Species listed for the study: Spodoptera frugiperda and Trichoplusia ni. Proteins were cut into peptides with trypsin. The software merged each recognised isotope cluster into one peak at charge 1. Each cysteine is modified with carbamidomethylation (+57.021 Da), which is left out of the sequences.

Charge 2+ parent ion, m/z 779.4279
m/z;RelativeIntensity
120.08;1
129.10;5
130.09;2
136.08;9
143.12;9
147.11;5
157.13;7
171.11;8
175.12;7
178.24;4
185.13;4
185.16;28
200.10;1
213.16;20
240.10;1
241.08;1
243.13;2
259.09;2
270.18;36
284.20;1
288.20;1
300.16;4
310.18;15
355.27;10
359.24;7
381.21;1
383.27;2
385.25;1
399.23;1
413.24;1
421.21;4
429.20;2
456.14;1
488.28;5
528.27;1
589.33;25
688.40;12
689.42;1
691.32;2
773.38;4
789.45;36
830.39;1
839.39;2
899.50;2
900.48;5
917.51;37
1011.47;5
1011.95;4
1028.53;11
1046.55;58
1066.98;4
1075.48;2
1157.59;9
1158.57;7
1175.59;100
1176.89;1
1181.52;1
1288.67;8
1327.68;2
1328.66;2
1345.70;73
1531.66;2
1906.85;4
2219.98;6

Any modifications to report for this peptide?
No, there is none to report.

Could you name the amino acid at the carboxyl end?
Arginine (R).

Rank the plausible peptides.
VLGIEEQTVTEAIR - 99%

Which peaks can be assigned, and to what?
y1 175.12, y2 288.20, y3 359.24, y4 488.28, y5 589.33, y6 688.40, y7 789.45, y8 917.51, y9 1046.55, y10 1175.59, y11 1288.67, y12 1345.70, b2 213.16, b3 270.18, b4 383.27, y8-H2O 899.50, y8-NH3 900.48, y10-H2O 1157.59, y10-NH3 1158.57, y12-H2O 1327.68, y12-NH3 1328.66, a2 185.16, a4 355.27, int. LG-CO 143.12, int. AI-CO 157.13, int. LG 171.11, int. AI 185.13, int. EE-H2O 241.08, int. IE 243.13, int. EE 259.09, int. LGI 284.20, int. GIE 300.16, int. LGIE 413.24, int. GIEE 429.20

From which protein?
Anaphase-promoting complex subunit 4 (LOC113508349, A0A7E5X3W9, Trichoplusia ni), residues 382 to 395.

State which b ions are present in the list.
b2, b3 and b4.

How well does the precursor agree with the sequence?
Expected m/z 779.4278; deviation +0.2 ppm.